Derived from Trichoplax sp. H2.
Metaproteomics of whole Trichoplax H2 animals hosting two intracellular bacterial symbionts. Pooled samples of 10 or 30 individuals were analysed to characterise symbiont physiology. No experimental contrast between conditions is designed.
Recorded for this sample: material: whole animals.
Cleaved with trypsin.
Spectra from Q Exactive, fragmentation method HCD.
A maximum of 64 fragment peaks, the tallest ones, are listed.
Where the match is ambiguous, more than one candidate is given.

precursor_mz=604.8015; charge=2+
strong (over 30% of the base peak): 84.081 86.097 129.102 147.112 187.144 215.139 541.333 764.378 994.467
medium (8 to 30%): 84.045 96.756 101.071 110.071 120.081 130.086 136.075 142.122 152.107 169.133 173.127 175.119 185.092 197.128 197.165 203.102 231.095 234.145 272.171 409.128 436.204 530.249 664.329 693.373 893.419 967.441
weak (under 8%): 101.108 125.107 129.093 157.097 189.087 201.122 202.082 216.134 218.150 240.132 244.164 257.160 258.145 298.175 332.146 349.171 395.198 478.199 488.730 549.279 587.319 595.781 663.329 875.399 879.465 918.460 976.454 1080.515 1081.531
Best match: LTTETNLSDSK
Confidence in the match: near certain
Modified residues: none | Elemental formula: C49H85N13O22 | Theoretical neutral mass: 1207.5932 Da | Error: -3.9 ppm | Explained intensity: 63% | Bond coverage: 8 of 10
What each peak is: 84.045 is imm E-H2O; 84.081 is imm K-NH3; 86.097 is imm L/I; 101.108 is imm K; 129.102 is y1-H2O; 130.086 is y1-NH3; 147.112 is y1; 173.127 is internal-LS-CO; 185.092 is internal-TT-H2O; 187.144 is a2; 197.128 is b2-H2O; 201.122 is internal-LS; 203.102 is internal-TT; 215.139 is b2; 216.134 is y2-H2O; 231.095 is internal-TE; 234.145 is y2; 298.175 is b3-H2O; 332.146 is y3-NH3; 349.171 is y3; 436.204 is y4; 488.730 is y9-H2O^2; 663.329 is y6; 764.378 is y7; 893.419 is y8; 976.454 is y9-H2O; 994.467 is y9